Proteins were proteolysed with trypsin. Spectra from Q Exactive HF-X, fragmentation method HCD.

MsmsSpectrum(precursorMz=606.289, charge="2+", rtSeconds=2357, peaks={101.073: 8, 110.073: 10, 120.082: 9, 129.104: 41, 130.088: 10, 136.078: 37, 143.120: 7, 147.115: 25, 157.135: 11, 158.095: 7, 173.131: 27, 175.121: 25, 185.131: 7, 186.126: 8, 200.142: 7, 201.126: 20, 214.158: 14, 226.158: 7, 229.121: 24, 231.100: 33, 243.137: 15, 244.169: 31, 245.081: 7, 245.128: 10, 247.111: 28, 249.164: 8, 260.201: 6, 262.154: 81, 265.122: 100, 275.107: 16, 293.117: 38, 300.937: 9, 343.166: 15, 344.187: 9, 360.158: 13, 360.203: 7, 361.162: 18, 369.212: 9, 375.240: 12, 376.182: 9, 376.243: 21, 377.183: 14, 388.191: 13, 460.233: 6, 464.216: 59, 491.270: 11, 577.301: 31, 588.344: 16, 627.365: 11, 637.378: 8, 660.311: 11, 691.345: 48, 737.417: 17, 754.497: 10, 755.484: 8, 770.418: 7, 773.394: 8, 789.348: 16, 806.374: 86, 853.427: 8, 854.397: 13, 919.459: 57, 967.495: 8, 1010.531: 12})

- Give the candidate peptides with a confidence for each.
  EYLDNLSDSR
How sure: 99%

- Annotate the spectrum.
  Imm-Y 136.078
y1-NH3 158.095
LS-CO internal 173.131
y1 175.121
LS internal 201.126
LD internal 229.121
y2-NH3 245.128
y2 262.154
a2 265.122
b2-H2O 275.107
b2 293.117
LDN internal 343.166
y3-NH3 360.158
y3 377.183
b3-H2O 388.191
y8++ 460.233
y4 464.216
y5 577.301
y6 691.345
y7-NH3 789.348
y7 806.374
y8 919.459

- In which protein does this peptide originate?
  Glycosyltransferase family 2 protein (C122C_0349, A0A9Q3XUX3, Leuconostoc gasicomitatum), residues 50 to 59.

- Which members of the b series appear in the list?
  b2.

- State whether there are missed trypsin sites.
  Count: 0.

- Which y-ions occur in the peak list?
  y1, y2, y3, y4, y5, y6, y7 and y8.